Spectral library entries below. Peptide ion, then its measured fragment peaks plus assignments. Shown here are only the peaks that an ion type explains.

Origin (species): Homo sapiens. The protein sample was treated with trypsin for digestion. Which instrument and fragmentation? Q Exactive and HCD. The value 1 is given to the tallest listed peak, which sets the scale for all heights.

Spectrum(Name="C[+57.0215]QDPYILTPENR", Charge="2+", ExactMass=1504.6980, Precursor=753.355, m_z=np.array([133.043, 136.076, 175.120, 213.087, 233.129, 261.125, 271.086, 272.071, 272.135, 277.155, 289.097, 289.163, 374.207, 376.151, 386.114, 387.098, 404.124, 484.148, 497.248, 498.235, 515.259, 599.277, 616.306, 636.247, 664.241, 711.376, 712.363, 729.390, 777.322, 842.474, 1005.542, 1102.591, 1217.614]), int=np.array([0.292, 0.126, 0.092, 0.033, 0.156, 0.194, 0.043, 0.116, 0.070, 0.029, 0.326, 0.222, 0.111, 0.134, 0.199, 0.177, 0.455, 0.025, 0.022, 0.074, 0.643, 0.030, 0.420, 0.035, 0.037, 0.031, 0.028, 0.716, 0.041, 0.335, 0.109, 1.000, 0.172]), label=["a1", "immonium Y", "y1", "int. DP", "int. PY-CO", "int. PY", "b2-H2O", "b2-NH3", "y2-NH3", "int. YI", "b2", "y2", "int. PYI", "int. DPY", "b3-H2O", "b3-NH3", "b3", "b4-NH3", "y4-H2O", "y4-NH3", "y4", "y5-NH3", "y5", "a5", "b5", "y6-H2O", "y6-NH3", "y6", "b6", "y7", "y8", "y9", "y10"])
Match probability: 0.99

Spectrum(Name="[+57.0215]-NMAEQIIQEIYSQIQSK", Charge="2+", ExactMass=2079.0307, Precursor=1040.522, m_z=np.array([172.072, 242.149, 275.117, 286.083, 303.112, 374.151, 503.192, 631.252, 690.374, 744.336, 853.440]), int=np.array([0.206, 0.161, 0.658, 0.157, 1.000, 0.188, 0.275, 0.228, 0.263, 0.564, 0.322]), label=["b1", "int. QI", "a2", "b2-NH3", "b2", "b3", "b4", "b5", "y6", "b6", "y7"])
Match probability: 0.90

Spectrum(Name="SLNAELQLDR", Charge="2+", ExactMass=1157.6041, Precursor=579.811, m_z=np.array([101.072, 102.056, 158.093, 173.129, 175.119, 183.114, 186.089, 201.124, 242.151, 290.149, 315.130, 315.167, 403.230, 498.216, 531.290, 644.375, 773.416, 844.457, 941.473, 958.497]), int=np.array([0.117, 0.084, 0.118, 1.000, 0.424, 0.029, 0.149, 0.254, 0.144, 0.039, 0.071, 0.133, 0.075, 0.036, 0.172, 0.399, 0.384, 0.318, 0.158, 0.396]), label=["immonium Q", "immonium E", "y1-NH3", "a2", "y1", "b2-H2O", "int. NA", "b2", "int. LQ", "y2", "int. NAE", "b3", "y3", "b5-NH3", "y4", "y5", "y6", "y7", "y8-NH3", "y8"])
Match probability: 0.99